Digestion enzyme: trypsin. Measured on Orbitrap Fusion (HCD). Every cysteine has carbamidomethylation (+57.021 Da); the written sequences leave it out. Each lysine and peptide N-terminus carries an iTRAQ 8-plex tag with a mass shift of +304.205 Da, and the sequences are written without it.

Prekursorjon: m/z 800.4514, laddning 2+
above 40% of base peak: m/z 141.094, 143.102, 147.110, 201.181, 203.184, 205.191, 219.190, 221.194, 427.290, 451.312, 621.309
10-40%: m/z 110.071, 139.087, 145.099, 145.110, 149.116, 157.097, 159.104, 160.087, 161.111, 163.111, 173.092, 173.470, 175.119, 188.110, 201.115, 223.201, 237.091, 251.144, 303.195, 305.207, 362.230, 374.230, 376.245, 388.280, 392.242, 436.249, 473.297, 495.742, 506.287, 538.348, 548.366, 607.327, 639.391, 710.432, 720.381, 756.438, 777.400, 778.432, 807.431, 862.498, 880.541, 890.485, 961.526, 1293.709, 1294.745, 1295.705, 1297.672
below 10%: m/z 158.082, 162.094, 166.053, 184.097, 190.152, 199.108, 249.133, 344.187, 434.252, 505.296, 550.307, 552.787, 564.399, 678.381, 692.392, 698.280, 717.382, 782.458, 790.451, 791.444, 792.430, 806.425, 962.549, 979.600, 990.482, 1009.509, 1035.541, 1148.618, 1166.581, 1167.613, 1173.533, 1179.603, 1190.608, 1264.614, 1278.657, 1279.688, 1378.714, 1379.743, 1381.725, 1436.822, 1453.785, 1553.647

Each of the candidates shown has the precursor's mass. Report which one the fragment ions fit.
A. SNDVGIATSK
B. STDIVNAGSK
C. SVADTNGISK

A, peptide SNDVGIATSK.

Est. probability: 90%
Explained peaks: {"b1": 392.242, "y1": 451.312, "b2": 506.287, "y2": 538.348, "b3": 621.309, "y3": 639.391, "y4": 710.432, "b4": 720.381, "b5": 777.400, "p-H2O++": 791.444, "y6": 880.541, "b6": 890.485, "b7": 961.526, "y7": 979.600}